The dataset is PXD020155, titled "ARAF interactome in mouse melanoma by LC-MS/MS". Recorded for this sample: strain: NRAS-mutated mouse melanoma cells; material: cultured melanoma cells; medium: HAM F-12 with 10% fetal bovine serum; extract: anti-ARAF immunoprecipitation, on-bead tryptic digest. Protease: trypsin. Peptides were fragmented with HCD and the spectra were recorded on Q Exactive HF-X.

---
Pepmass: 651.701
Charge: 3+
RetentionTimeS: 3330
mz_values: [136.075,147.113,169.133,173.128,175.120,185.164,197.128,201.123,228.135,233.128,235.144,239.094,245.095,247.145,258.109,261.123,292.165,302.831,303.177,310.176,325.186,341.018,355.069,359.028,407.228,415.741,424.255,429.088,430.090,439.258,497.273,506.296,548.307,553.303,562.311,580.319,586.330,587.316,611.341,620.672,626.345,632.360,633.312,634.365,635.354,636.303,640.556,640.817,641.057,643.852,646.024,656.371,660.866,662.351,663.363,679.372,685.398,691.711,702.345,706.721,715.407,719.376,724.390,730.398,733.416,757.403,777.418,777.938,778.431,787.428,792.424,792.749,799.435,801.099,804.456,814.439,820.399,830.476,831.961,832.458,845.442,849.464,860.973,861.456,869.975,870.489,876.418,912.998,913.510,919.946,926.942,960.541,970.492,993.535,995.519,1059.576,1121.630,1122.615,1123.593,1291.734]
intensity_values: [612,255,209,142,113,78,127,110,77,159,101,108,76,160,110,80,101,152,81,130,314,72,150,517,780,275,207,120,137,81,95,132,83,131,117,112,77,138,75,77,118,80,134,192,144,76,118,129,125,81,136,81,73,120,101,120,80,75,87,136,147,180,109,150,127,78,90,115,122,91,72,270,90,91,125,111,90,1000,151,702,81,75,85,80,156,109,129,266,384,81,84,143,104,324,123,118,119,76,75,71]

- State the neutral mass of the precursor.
  1952.081 Da; that is (m/z − 1.00728) times 3.

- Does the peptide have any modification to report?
  Nope.

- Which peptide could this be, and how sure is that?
  KYGEALGIKYPVQVPYK [confident, 99%]

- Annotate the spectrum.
  136.08 → Y immonium
147.11 → y1
169.13 → internal-PV-CO
197.13 → internal-PV
228.14 → internal-VQ
233.13 → internal-YP-CO
258.11 → internal-GEA
261.12 → internal-YP
292.17 → b2
310.18 → y2
325.19 → internal-PVQ
407.23 → y3
415.74 → y7++
424.26 → internal-PVQV
497.27 → y8++
506.30 → y4
553.30 → b10-H2O++
562.31 → b10++
634.37 → y5
646.02 → prec-NH3+++
662.35 → b6
702.35 → b7-NH3
715.41 → b13-H2O++
719.38 → b7
724.39 → b13++
733.42 → y6
804.46 → a8
814.44 → b8-H2O
830.48 → y7
832.46 → b8
913.00 → y16++
960.54 → b9
993.54 → y8
1121.63 → y9
1291.73 → y11

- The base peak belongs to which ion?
  m/z 830.476 = y7; the last 7 residues (PVQVPYK), charge 1+.